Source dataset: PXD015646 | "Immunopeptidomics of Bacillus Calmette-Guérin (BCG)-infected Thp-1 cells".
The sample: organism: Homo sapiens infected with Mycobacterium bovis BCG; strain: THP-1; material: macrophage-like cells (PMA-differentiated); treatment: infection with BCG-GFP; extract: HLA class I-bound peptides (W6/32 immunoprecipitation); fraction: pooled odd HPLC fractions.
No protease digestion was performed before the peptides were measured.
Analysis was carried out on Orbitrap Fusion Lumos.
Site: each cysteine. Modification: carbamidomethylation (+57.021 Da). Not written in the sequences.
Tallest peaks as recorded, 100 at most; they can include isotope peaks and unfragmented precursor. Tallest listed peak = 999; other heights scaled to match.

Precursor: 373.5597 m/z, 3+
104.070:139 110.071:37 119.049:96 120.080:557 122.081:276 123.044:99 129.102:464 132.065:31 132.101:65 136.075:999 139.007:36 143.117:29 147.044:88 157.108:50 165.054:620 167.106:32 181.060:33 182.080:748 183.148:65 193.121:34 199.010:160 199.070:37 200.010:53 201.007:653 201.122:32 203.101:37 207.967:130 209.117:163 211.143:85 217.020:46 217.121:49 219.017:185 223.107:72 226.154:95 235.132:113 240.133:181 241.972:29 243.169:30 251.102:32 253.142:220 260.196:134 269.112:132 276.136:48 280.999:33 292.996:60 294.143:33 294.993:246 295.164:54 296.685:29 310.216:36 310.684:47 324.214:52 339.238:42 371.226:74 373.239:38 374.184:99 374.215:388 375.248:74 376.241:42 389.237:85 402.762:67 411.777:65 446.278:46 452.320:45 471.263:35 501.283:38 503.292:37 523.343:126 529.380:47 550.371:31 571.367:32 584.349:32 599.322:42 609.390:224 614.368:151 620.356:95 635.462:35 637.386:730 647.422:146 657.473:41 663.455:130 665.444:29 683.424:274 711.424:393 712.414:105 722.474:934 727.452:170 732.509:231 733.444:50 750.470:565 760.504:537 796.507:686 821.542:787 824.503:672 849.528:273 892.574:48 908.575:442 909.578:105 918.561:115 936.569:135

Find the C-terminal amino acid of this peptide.
Tyrosine (Y).

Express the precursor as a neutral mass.
Computed: 1117.657 Da. Method: (m/z − 1.00728) × 3.

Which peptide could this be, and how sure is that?
LPKM(ox)KPLLY
Match probability: 99%

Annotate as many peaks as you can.
182.080 -> y1 +Y | 295.164 -> y2 +L | 503.292 -> y8^2 | 211.143 -> b2 +LP | 339.238 -> b3 +K | 614.368 -> b5 +M(ox)K | 711.424 -> b6 +P | 824.503 -> b7 +L | 550.371 -> b5-CH4SO | 647.422 -> b6-CH4SO | 760.504 -> b7-CH4SO | 183.148 -> a2 | 683.424 -> a6 | 796.507 -> a7 | 136.075 -> Imm-Y

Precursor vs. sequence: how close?
Referenced to the computed m/z of 373.5596, the error is +0.3 ppm.

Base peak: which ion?
The signal at m/z 136.075 is annotated Imm-Y: the immonium ion of tyrosine.

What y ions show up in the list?
y1, y2 and y8.

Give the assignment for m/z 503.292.
That peak, m/z 503.292, is y8^2: the last 8 residues (PKMKPLLY), charge 2+.